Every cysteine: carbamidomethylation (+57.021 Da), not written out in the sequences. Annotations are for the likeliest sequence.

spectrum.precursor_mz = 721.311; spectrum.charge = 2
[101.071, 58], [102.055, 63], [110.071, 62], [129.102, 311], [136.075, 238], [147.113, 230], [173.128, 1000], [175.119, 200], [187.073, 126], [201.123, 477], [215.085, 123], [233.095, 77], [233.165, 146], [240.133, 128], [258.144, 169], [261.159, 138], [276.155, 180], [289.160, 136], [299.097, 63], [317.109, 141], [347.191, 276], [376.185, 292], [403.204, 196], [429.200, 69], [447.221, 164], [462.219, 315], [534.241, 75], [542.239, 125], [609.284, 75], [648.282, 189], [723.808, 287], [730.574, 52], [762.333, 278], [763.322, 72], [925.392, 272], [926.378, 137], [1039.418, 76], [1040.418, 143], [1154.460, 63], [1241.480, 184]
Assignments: 175.12 -> y1 +R, 289.16 -> y2 +N, 403.20 -> y3 +N, 534.24 -> y4 +M, 648.28 -> y5 +N, 762.33 -> y6 +N, 925.39 -> y7 +Y, 1040.42 -> y8 +N[Deamidated], 1154.46 -> y9 +N, 1241.48 -> y10 +S, 201.12 -> b2 +SL, 1039.42 -> b9, 173.13 -> a2, 299.10 -> internal SNN[Deamidated]-H2O, 317.11 -> internal SNN[Deamidated], 136.08 -> imm. Y
ID: SLSNN[Deamidated]YNNMNNR (about even, 55%); alternatively SLSNNYN[Deamidated]NMNNR (less likely, 30%); alternatively SLSN[Deamidated]NYNNMNNR (less likely, 10%)
The fragments leave the site open.
Protein match: Ubiquitin carboxyl-terminal hydrolase 15 (USP15, Q9Y4E8)
Taxon: Homo sapiens

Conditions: Sample from Homo sapiens. Conditions of this sample: strain: primary erythroid progenitor (CFU-E) cells; material: whole cell lysate; clinical group: healthy donor; treatment: unstimulated, growth factor deprived; method: label-free LC-MS/MS, Q Exactive. Fragmented using HCD.